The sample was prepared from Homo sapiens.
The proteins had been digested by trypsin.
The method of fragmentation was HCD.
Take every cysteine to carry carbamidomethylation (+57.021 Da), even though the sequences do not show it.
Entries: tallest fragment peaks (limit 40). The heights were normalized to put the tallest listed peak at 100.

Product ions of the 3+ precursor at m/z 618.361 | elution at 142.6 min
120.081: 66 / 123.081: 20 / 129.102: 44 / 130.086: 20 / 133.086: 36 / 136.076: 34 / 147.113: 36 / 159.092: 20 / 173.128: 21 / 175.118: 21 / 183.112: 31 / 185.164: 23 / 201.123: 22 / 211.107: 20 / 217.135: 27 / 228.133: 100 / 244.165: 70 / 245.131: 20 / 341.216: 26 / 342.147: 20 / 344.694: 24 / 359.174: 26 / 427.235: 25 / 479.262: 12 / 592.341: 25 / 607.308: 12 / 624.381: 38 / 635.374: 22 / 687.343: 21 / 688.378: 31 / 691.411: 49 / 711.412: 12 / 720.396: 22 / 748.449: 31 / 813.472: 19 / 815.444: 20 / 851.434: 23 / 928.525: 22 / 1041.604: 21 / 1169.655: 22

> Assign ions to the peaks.
147.113 -> y1 | 244.165 -> y2 | 687.343 -> y5 | 815.444 -> y6 | 928.525 -> y7 | 1041.604 -> y8 | 1169.655 -> y9 | 691.411 -> y11++ | 813.472 -> y13++ | 228.133 -> b2 | 359.174 -> b3 | 129.102 -> y1-H2O | 130.086 -> y1-NH3 | 211.107 -> b2-NH3 | 342.147 -> b3-NH3 | 217.135 -> internal MI-CO | 245.131 -> internal MI | 341.216 -> internal LVQ | 159.092 -> Imm-W

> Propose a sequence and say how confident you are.
LNMILVQILKQEWPK (confidence 99%)

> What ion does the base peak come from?
You are looking at b2 at m/z 228.133, which corresponds to the first 2 residues (LN), charge 1+.

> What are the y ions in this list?
y1, y2, y5, y6, y7, y8, y9, y11 and y13.

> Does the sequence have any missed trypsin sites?
1, namely after K10.